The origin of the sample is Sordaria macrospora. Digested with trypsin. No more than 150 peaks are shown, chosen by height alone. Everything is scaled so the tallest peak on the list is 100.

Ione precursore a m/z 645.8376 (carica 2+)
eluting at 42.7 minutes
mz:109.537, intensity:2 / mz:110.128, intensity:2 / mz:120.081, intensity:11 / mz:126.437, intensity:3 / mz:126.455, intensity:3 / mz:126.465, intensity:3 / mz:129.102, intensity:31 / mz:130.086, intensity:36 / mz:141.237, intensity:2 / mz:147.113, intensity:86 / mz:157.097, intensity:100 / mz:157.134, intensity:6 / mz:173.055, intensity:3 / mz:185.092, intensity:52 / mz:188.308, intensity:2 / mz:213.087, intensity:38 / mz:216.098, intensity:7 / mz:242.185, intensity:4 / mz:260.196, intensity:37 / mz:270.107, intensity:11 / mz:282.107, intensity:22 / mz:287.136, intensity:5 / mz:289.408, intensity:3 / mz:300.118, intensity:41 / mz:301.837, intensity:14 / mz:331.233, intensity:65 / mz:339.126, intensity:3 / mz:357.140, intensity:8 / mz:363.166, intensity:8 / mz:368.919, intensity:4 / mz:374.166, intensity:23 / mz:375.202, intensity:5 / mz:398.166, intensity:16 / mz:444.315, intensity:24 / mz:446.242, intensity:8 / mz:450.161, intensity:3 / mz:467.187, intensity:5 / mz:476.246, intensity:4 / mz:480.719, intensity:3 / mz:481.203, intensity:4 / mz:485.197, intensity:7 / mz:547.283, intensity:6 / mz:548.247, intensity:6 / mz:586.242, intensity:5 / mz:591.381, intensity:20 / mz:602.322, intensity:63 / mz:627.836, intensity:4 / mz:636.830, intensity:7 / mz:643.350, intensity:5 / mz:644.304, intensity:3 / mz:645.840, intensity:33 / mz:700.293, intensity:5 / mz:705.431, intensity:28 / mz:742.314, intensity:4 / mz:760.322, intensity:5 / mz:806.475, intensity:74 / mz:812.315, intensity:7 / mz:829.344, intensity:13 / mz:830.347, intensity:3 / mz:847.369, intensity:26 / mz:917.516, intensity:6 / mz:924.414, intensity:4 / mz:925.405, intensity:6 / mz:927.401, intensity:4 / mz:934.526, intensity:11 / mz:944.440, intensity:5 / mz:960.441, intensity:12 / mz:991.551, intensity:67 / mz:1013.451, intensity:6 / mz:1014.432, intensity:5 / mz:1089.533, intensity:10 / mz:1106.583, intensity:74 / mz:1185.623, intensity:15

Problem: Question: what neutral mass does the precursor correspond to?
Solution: Applying (m/z − 1.00728) × 2 yields 1289.661 Da.

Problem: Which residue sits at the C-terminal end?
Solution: That is lysine (K).

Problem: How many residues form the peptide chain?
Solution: It contains 12 residues.

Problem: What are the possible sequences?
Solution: SPDGQTNFIAIK - confident

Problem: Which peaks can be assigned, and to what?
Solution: a2 (157.10) | y1 (147.11) | y10 (1106.58) | y7 (806.48) | y9 (991.55) | y3 (331.23) | y11 2+ (602.32) | b2 (185.09) | b3 (300.12) | internal PD (213.09) | y2 (260.20) | y1-NH3 (130.09) | parent 2+ (645.84) | y1-H2O (129.10) | y6 (705.43) | b8 (847.37) | y4 (444.32) | b3-H2O (282.11) | y5 (591.38) | internal PDGQ (398.17) | y11-H2O (1185.62) | b8-H2O (829.34) | b9 (960.44) | y8 (934.53) | imm. F (120.08) | internal PDG (270.11) | internal TNF (363.17) | b4 (357.14) | internal NFIA (446.24) | parent-H2O 2+ (636.83) | internal TN (216.10) | b5 (485.20) | y8-NH3 (917.52) | b5-H2O (467.19) | internal NFI (375.20) | b6 (586.24) | internal GQT (287.14) | b7 (700.29) | y2-H2O (242.19) | internal TNFI (476.25) | internal DG (173.06) | b4-H2O (339.13) | b8-H2O 13C (830.35)